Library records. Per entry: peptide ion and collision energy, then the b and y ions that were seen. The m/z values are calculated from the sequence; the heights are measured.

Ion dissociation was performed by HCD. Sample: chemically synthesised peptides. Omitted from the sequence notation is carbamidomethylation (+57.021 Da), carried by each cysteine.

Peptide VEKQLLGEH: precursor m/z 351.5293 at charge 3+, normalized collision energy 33
156.077 100 <y1+>
229.118 4 <b2+>
285.119 7 <y2+>
342.141 44 <y3+>
357.213 2 <b3+>
412.735 2 <y7++>
455.225 25 <y4+>
485.272 9 <b4+>
568.309 10 <y5+>
598.356 1 <b5+>
696.367 3 <y6+>

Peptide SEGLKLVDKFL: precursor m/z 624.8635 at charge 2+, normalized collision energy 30
132.102 4 <y1+>
217.082 38 <b2+>
274.103 40 <b3+>
279.170 64 <y2+>
407.265 10 <y3+>
485.782 6 <b9++>
515.282 12 <b5+>
516.826 24 <y9++>
522.292 10 <y4+>
559.316 100 <b10++>
628.366 26 <b6+>
727.435 34 <b7+>
734.445 12 <y6+>
842.462 40 <b8+>
862.540 18 <y7+>
970.557 42 <b9+>
1032.645 14 <y9+>

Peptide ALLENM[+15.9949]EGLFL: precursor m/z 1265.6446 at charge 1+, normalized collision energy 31
185.128 37 <b2+>
298.213 39 <b3+>
541.298 31 <b5+>
688.333 66 <b6+>
817.376 25 <b7+>
874.398 100 <b8+>
987.482 20 <b9+>

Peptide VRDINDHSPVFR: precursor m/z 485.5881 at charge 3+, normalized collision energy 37
175.119 24 <y1+>
256.177 4 <b2+>
259.658 8 <y4++>
299.669 1 <b5++>
322.187 9 <y2+>
357.182 2 <b6++>
371.204 12 <b3+>
371.703 2 <y6++>
421.256 11 <y3+>
425.712 13 <b7++>
469.228 10 <b8++>
484.288 6 <b4+>
486.238 2 <y8++>
517.754 2 <b9++>
518.309 89 <y4+>
598.331 15 <b5+>
605.341 45 <y5+>
713.358 100 <b6+>
742.399 5 <y6+>
850.417 2 <b7+>

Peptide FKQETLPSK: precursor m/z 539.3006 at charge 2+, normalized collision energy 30
147.113 21 <y1+>
234.145 12 <y2+>
276.171 46 <b2+>
331.198 87 <y3+>
404.229 16 <b3+>
444.282 8 <y4+>
465.766 51 <y8++>
533.272 3 <b4+>
545.329 13 <y5+>
634.320 3 <b5+>
674.372 30 <y6+>
747.404 14 <b6+>
802.430 100 <y7+>
930.525 3 <y8+>
931.488 5 <b8+>

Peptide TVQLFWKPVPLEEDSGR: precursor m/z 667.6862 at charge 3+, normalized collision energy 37
175.119 7 <y1+>
201.123 28 <b2+>
232.140 3 <y2+>
319.172 51 <y3+>
329.182 27 <b3+>
434.199 15 <y4+>
442.266 7 <b4+>
451.714 16 <y8++>
563.242 22 <y5+>
589.334 2 <b5+>
613.822 8 <y11++>
692.285 38 <y6+>
775.414 2 <b6+>
780.396 1 <y13++>
784.430 1 <b13++>
805.369 22 <y7+>
902.421 62 <y8+>
1001.490 5 <y9+>
1098.543 100 <y10+>
1226.638 8 <y11+>
1412.717 2 <y12+>

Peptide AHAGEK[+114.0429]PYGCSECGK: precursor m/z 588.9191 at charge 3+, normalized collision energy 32
147.113 5 <y1+>
204.134 10 <y2+>
209.103 83 <b2+>
280.140 24 <b3+>
354.675 10 <b6++>
364.165 30 <y3+>
403.201 7 <b7++>
466.204 24 <b5+>
484.733 9 <b8++>
493.208 11 <y4+>
513.244 5 <b9++>
529.208 34 <y9++>
580.240 21 <y5+>
593.259 4 <b10++>
650.276 14 <y10++>
708.342 31 <b6+>
740.270 24 <y6+>
743.308 6 <y12++>
778.827 8 <y13++>
797.292 100 <y7+>
960.355 33 <y8+>
1057.408 96 <y9+>

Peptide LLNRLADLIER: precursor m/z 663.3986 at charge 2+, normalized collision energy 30
175.119 44 <y1+>
227.175 7 <b2+>
304.162 2 <y2+>
455.279 3 <b8++>
497.319 8 <b4+>
530.330 100 <y4+>
550.315 4 <y9++>
645.357 4 <y5+>
681.441 2 <b6+>
716.394 10 <y6+>
796.468 95 <b7+>
829.478 17 <y7+>
909.552 12 <b8+>
1022.636 16 <b9+>
1151.678 30 <b10+>

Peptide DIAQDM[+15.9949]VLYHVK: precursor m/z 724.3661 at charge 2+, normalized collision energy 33
147.113 21 <y1+>
229.118 100 <b2+>
246.181 26 <y2+>
300.155 26 <b3+>
383.240 59 <y3+>
428.214 4 <b4+>
453.249 3 <y7++>
510.763 4 <y8++>
543.241 6 <b5+>
546.303 60 <y4+>
574.792 10 <y9++>
610.311 47 <y10++>
659.388 47 <y5+>
666.853 4 <y11++>
690.276 4 <b6+>
758.456 23 <y6+>
789.345 6 <b7+>
902.429 3 <b8+>
905.491 22 <y7+>
1020.518 60 <y8+>
1148.577 20 <y9+>
1202.551 7 <b10+>
1219.614 29 <y10+>
1301.620 2 <b11+>

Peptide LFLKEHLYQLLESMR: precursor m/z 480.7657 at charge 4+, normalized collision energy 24
175.119 8 <y1+>
261.160 15 <b2+>
306.159 4 <y2+>
318.163 1 <y5++>
374.244 2 <b3+>
391.554 4 <b9+++>
393.191 39 <y3+>
441.266 2 <b7++>
522.234 100 <y4+>
522.797 4 <b8++>
586.827 79 <b9++>
602.991 1 <y14+++>
635.318 14 <y5+>
643.369 82 <b10++>
699.911 7 <b11++>
768.440 1 <b6+>
1044.588 2 <b8+>

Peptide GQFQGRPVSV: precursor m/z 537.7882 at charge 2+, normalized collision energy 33
118.086 7 <y1+>
186.087 70 <b2+>
205.118 23 <y2+>
333.156 10 <b3+>
371.714 1 <y7++>
386.198 2 <b7++>
401.239 8 <y4+>
445.248 4 <y8++>
557.341 4 <y5+>
614.362 80 <y6+>
674.337 11 <b6+>
742.421 60 <y7+>
870.458 12 <b8+>
889.489 100 <y8+>
957.490 3 <b9+>

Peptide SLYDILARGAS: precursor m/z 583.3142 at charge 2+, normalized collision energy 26
106.050 4 <y1+>
201.123 53 <b2+>
364.187 12 <b3+>
390.210 14 <y4+>
461.247 37 <y5+>
479.214 24 <b4+>
483.256 17 <y9++>
495.274 9 <b9++>
574.331 74 <y6+>
592.298 12 <b5+>
687.415 37 <y7+>
705.382 4 <b6+>
802.442 68 <y8+>
932.520 13 <b8+>
965.505 100 <y9+>
989.541 6 <b9+>
1060.579 6 <b10+>

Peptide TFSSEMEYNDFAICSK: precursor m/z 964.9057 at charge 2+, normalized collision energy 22
147.113 6 <y1+>
234.145 26 <y2+>
249.123 36 <b2+>
394.175 100 <y3+>
507.260 23 <y4+>
552.230 12 <b5+>
578.297 25 <y5+>
812.313 10 <b7+>
840.392 12 <y7+>
840.848 39 <y14++>
954.435 53 <y8+>
1117.498 79 <y9+>
1246.541 72 <y10+>
1377.581 81 <y11+>
1422.552 22 <b12+>
1506.624 11 <y12+>
1535.636 14 <b13+>
1593.656 29 <y13+>
1680.688 23 <y14+>

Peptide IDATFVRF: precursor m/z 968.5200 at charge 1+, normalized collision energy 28
300.155 8 <b3+>
322.187 1 <y2+>
401.203 2 <b4+>
421.256 2 <y3+>
548.271 3 <b5+>
568.324 2 <y4+>
647.340 2 <b6+>
740.409 100 <y6+>
803.441 8 <b7+>